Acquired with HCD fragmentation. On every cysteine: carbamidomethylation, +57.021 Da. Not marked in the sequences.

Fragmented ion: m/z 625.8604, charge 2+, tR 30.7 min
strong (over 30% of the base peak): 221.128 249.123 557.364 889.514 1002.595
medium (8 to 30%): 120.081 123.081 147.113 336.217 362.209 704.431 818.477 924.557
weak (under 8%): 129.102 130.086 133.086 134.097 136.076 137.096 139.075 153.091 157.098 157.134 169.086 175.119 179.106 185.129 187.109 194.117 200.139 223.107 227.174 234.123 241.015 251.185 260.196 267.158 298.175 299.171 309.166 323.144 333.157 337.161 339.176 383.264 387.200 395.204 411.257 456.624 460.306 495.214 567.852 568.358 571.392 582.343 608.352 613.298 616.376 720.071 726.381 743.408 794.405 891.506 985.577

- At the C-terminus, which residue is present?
  Lysine, K.

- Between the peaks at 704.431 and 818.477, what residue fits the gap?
  The two peaks differ by 114.046; this matches asparagine (N), residue mass 114.043.

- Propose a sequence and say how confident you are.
  1. TFLANFPSLIK [99%]

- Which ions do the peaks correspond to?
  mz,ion
147.113,y1
260.196,y2
557.364,y5
704.431,y6
818.477,y7
889.514,y8
1002.595,y9
249.123,b2
362.209,b3
129.102,y1-H2O
130.086,y1-NH3
985.577,y9-NH3
221.128,a2
157.134,int. LA-CO
185.129,int. LA
227.174,int. LI
298.175,int. PSL
299.171,int. LAN
333.157,int. ANF
411.257,int. PSLI
120.081,immonium F

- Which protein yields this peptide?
  Protein O-GlcNAcase (OGA, O60502), residues 834 to 844.

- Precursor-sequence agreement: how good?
  That is an error of -0.6 ppm, since the calculated m/z is 625.8608.

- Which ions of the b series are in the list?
  b2 and b3.

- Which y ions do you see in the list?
  y1, y2, y5, y6, y7, y8 and y9.